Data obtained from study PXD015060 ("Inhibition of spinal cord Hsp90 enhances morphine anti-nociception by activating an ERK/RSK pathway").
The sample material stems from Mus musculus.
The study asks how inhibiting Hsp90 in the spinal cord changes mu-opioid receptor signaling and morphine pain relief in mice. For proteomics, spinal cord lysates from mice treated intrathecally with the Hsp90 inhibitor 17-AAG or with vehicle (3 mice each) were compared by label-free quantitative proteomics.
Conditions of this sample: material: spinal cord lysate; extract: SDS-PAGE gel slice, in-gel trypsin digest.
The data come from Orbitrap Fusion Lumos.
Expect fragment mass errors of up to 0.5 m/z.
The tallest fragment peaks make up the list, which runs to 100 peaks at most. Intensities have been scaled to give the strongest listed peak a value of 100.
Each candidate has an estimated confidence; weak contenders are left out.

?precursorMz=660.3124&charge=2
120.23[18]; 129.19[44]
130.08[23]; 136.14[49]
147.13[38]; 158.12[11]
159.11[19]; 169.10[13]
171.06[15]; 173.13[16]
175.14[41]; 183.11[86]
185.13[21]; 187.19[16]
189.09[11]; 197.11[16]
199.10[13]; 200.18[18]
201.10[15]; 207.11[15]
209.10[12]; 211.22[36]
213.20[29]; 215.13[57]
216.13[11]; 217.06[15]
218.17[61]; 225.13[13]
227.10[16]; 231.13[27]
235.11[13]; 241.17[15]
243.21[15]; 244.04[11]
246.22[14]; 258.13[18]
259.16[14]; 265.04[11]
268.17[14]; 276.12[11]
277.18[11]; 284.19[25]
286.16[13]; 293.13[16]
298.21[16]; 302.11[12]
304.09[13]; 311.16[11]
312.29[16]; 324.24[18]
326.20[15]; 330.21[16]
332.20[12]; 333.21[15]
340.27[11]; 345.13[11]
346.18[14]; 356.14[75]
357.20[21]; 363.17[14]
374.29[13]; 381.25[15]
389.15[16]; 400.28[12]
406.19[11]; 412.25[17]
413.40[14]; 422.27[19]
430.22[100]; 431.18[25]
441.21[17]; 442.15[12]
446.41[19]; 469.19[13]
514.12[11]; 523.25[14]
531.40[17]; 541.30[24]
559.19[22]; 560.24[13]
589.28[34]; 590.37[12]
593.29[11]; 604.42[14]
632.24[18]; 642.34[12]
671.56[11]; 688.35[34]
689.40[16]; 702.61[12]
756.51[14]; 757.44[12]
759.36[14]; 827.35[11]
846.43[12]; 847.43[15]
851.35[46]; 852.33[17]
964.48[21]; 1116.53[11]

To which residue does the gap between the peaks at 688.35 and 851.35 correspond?
The gap equals 163.00 and corresponds to tyrosine (Y), which has a residue mass of 163.06.

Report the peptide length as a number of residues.
Length: 11 residues.

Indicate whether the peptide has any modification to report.
Yes, it bears ammonia loss on the N-terminus.

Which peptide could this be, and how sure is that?
(-nh3)-QFPLYEEPDAK 99%

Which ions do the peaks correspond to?
y1 = 147.13, y2 = 218.17, y3 = 333.21, y4 = 430.22, y5 = 559.19, y6 = 688.35, y7 = 851.35, y8 = 964.48, y9^2 = 531.40, b2 = 259.16, b3 = 356.14, b4 = 469.19, b5 = 632.24, y1-18 = 129.19, y2-18 = 200.18, y4-18 = 412.25, y5-18 = 541.30, b2-18 = 241.17, a2 = 231.13, a4 = 441.21, imm F = 120.23, imm Y = 136.14, b3 13C = 357.20, y4 13C = 431.18, y6 13C = 689.40, y7 13C = 852.33

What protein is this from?
A-kinase anchor protein 8 (Akap8, Q9DBR0), residues 304 to 314.